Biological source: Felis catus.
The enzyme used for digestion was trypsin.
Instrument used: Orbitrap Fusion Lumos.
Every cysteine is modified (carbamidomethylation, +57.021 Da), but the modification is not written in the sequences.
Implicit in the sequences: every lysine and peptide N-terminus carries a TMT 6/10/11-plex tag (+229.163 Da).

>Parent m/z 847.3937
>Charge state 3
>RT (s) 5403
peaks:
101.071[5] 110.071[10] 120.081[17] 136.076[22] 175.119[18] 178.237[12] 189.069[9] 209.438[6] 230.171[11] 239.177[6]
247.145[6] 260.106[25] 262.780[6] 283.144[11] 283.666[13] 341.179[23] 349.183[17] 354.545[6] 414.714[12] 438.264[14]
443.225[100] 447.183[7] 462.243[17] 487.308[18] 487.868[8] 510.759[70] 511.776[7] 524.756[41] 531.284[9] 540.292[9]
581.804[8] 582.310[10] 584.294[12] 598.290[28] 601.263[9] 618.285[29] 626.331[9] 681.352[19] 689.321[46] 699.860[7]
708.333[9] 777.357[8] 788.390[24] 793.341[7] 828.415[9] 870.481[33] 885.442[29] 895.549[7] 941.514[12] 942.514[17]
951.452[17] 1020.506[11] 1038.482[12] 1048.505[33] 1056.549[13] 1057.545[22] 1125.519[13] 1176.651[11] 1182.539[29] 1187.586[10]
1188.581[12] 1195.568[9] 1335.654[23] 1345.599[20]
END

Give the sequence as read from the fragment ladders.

The precursor's neutral mass is 2539.159 Da, given m/z 847.3937 and charge 3+.

y fragments, read from the C-terminus, starting with one water and one proton (19.018):
y1 175.119: +156.101 = R
y3 349.183: +174.064 = maybe S + S
y? 618.285: +269.102 = a gap that this step does not resolve
y? 689.321: +71.036 = A
y? 788.390: +99.069 = V
y? 951.452: +163.062 = Y
y? 1038.482: +87.030 = S
y? 1125.519: +87.037 = S
y? 1182.539: +57.020 = G
y? 1345.599: +163.060 = Y
End of the y ladder to MH+: 1194.57 = a gap that this step does not resolve

Beginning at a proton (1.007), read the b ions from the N-terminus:
b2 438.264: +437.257 = a gap that fits A + H, after taking off the terminal +229.16 (order open)
b4 681.352: +243.088 = a gap that fits D + Q, or E + N, or G + W (order open)
b5 828.415: +147.063 = F
b6 885.442: +57.027 = G
b7 1048.505: +163.063 = Y
b8 1195.568: +147.063 = F

Partial sequence: [437.257][243.088]FGYFYGSSYVA[269.102][174.064]R.

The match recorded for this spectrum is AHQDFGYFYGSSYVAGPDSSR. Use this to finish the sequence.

437.257: (+229.16)-AH, 437.259 by calculation
243.088: QD, 243.086 by calculation
269.102: GPD, 269.101 by calculation
174.064: SS, 174.064 by calculation
Its calculated mass is 2539.161 Da, and the precursor gives 2539.159.

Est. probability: 99%
Interpreted peaks:
175.119 → y1
349.183 → y3
618.285 → y6
689.321 → y7
788.390 → y8
951.452 → y9
1038.482 → y10
1125.519 → y11
1182.539 → y12
1345.599 → y13
438.264 → b2
283.666 → b3(2+)
681.352 → b4
341.179 → b4(2+)
828.415 → b5
414.714 → b5(2+)
885.442 → b6
443.225 → b6(2+)
1048.505 → b7
524.756 → b7(2+)
1195.568 → b8
598.290 → b8(2+)
708.333 → b10(2+)
447.183 → y4-NH3
601.263 → y6-NH3
1020.506 → a7
101.071 → imm(Q)
110.071 → imm(H)
120.081 → imm(F)
136.076 → imm(Y)
230.171 → cleaved tag